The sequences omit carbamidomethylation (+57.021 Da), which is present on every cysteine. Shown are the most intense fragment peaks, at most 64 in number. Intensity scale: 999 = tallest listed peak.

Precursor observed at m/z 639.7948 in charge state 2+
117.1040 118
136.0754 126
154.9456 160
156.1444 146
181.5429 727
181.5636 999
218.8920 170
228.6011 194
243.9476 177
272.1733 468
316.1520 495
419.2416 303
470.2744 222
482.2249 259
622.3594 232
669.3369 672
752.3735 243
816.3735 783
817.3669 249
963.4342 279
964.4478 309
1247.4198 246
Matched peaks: y2 +PR = 272.1733, y3 +F = 419.2416, y5 +SY = 669.3369, y6 +M[+15.9949] = 816.3735, y7 +F = 963.4342, y7(2+) = 482.2249, b3 +SDL = 316.1520, y6-CH4SO = 752.3735, Imm-Y = 136.0754
Proposed peptide: SDLFM[+15.9949]SYFPR 0.99
Molecular formula: C59H83N13O17S
Calculated monoisotopic mass: 1277.5751 Da
Error: -0.0 ppm
Matched intensity: 48%
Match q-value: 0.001
Protein: Macrophage-capping protein (Capg, P24452)
Residues: 103-112
Taxon: Mus musculus
Measured neutral mass: 1277.575 Da
Order taken from the database: S1-L3, S6-Y7, P9-R10

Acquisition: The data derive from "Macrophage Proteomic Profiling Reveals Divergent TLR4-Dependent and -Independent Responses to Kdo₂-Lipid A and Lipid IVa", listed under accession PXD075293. The origin of the sample is Mus musculus. Experimental condition: strain: immortalized bone-marrow-derived macrophages (iBMDM); material: cells; genotype: AOAH knockout; treatment: Pam3CSK4 priming then transfected Kdo2-lipid A (double stimulation); time: 6 h priming then 24 h transfection. Proteins were proteolysed with trypsin. Which instrument and fragmentation? LTQ Orbitrap Elite and HCD.